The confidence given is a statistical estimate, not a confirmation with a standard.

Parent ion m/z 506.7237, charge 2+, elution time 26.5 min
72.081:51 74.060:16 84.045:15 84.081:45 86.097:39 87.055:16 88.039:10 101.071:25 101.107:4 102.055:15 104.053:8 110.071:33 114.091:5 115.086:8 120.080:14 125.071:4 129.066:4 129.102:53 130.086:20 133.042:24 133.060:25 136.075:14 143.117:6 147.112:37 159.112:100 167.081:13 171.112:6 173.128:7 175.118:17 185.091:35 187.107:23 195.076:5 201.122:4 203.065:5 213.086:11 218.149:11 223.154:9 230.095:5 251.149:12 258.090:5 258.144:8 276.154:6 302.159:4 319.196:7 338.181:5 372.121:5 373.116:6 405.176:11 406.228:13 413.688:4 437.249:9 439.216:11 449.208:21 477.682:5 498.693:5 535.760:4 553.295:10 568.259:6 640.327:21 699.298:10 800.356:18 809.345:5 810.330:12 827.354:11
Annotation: 147.112 -> y_1, 218.149 -> y_2, 319.196 -> y_3, 406.228 -> y_4, 553.295 -> y_5, 640.327 -> y_6, 800.356 -> y_7, 449.208 -> y_8++, 213.086 -> b_2, 373.116 -> b_3, 129.102 -> y_1-H2O, 130.086 -> y_1-NH3, 201.122 -> y_2-NH3, 195.076 -> b_2-H2O, 88.039 -> a_1, 185.091 -> a_2, 74.060 -> Imm-T, 84.081 -> Imm-K-NH3, 101.107 -> Imm-K, 120.080 -> Imm-F, 133.042 -> Imm-C(cam)
Match: DPC(cam)SFSTAK (confidence 0.99)
Formula: C42H65N11O16S | Precursor error: -0.3 ppm | Matched intensity: 40% | Bonds covered: 8 of 8 | Source protein: VWFD domain-containing protein (A0A671WTC0) | Protein positions: 537-545 | Species: Sparus aurata | Neutral mass: 1011.433 Da | Order not shown by the fragments: none

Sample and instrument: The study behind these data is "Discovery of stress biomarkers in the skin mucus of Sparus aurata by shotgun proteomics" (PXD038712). Biological source: Sparus aurata. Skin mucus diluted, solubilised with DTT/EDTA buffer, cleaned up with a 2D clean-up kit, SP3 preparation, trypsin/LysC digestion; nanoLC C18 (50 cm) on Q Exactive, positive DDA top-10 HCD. Conditions of this sample: material: skin mucus; treatment: hypoxia. Protease used: trypsin. Which instrument? Q Exactive.